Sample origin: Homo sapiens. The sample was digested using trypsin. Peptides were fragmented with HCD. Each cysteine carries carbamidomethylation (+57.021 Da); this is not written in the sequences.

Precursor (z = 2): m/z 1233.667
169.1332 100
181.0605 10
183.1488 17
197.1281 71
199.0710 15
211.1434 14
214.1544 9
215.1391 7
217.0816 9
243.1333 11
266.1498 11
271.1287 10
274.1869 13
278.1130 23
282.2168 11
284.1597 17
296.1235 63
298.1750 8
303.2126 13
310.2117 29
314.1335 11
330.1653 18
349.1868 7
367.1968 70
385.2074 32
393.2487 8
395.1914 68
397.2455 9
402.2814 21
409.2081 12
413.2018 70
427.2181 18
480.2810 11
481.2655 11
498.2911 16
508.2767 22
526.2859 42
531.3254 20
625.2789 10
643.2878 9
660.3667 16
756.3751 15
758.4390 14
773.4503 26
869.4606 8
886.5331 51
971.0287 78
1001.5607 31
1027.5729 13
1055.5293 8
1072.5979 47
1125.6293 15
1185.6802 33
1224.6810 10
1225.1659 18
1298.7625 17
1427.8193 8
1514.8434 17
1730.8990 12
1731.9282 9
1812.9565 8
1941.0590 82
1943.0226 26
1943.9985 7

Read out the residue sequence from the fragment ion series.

The precursor sits at m/z 1233.667 with charge 2+, so the neutral mass is 2465.319 Da.

y series from the C-terminal end, starting value H2O + H+ (19.018):
y2 303.2126: +284.1948 = a gap that fits K + R (order open)
y3 402.2814: +99.0688 = V
y4 531.3254: +129.0440 = E
y5 660.3667: +129.0413 = E
y6 773.4503: +113.0836 = L/I
y7 886.5331: +113.0828 = L/I
y8 1001.5607: +115.0276 = D
y9 1072.5979: +71.0372 = A
y10 1185.6802: +113.0823 = L/I
y11 1298.7625: +113.0823 = L/I
y12 1427.8193: +129.0568 = E
y13 1514.8434: +87.0241 = S
y15 1730.8990: +216.0556 = a gap that fits D + T, or E + S (order open)
Last y ion to MH+: 735.43 = a gap, left open

From a start of one proton (1.007), the b ions read from the N-terminal end:
b2 217.0816: +216.0743 = a gap that fits D + T, or E + S (order open)
b3 314.1335: +97.0519 = P
b4 413.2018: +99.0683 = V
b5 526.2859: +113.0841 = L/I

Joining the ladders at b 526.2859 and y 1730.8990: 210.15 = a gap that fits L/I + P (order open)

So far the sequence reads (216.0743 Da)PVL(210.15 Da)(216.0556 Da)SELLADLLEEV(284.1948 Da), with masses in place of the unread parts. Leu and Ile weigh the same, so both are written L.

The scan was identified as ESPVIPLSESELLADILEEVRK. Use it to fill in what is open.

216.0743 Da is ES, whose residues add up to 216.075.
210.15 Da is PL, whose residues add up to 210.137.
216.0556 Da is SE, whose residues add up to 216.075.
284.1948 Da is RK, whose residues add up to 284.196.
The peptide's calculated mass is 2465.326 Da.

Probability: 0.99
Marked peaks:
y2 303.21
y3 402.28
y4 531.33
y5 660.37
y6 773.45
y7 886.53
y8 1001.56
y9 1072.60
y10 1185.68
y11 1298.76
y12 1427.82
y13 1514.84
y15 1730.90
y17 1941.06
y17^2+ 971.03
y18^2+ 1027.57
y20^2+ 1125.63
b2 217.08
b3 314.13
b4 413.20
b5 526.29
b2-18 199.07
b3-18 296.12
b4-18 395.19
b5-18 508.28
a4 385.21
a5 498.29
prec-17^2+ 1225.17
internal PV-28 169.13
internal IP-28 183.15
internal PV 197.13
internal IP 211.14
internal EL-28 215.14
internal EL 243.13
internal SPV-18 266.15
internal SPV 284.16
internal PLS 298.18
internal PVI 310.21
internal LSE 330.17
internal SPVI 397.25
internal PLSE 427.22
internal PLSESE 643.29